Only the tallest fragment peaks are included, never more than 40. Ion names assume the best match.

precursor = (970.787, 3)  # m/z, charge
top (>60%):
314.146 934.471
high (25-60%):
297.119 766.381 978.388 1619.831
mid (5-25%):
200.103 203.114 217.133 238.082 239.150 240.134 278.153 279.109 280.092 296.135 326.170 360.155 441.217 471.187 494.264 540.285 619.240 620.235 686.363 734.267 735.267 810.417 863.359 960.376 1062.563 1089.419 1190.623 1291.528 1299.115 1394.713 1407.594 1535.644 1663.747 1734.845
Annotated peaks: y2 +MK at 278.153, y3 +Y at 441.217, y4 +V at 540.285, y6 +PE at 766.381, y8 +PA at 934.471, y9 +K at 1062.563, y10 +Q at 1190.623, y12 +GF at 1394.713, y14 +PQ at 1619.831, y14++ at 810.417, y15 +D at 1734.845, y22++ at 1299.115, b3 +NAQ at 314.146, b11 at 1291.528, b3-H2O at 296.135, b3-NH3 at 297.119, internal AQ at 200.103, internal PEV at 326.170, internal PFD at 360.155, internal PAPEV at 494.264, internal PFDME at 620.235, internal PQGFQK at 686.363, internal PFDMED at 735.267
Proposed sequence: NAQPFDMEDKDPQGFQKPAPEVYMK
ID confidence: probable, 90%
Mods: none | Intensity explained: 71% | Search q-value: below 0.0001 | Precursor neutral mass: 2909.339 Da

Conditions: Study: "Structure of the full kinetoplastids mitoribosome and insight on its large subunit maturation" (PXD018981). The study's record names Leishmania tarentolae and Trypanosoma cruzi cruzi. Proteins were cut into peptides with trypsin. Measured on Q Exactive (HCD).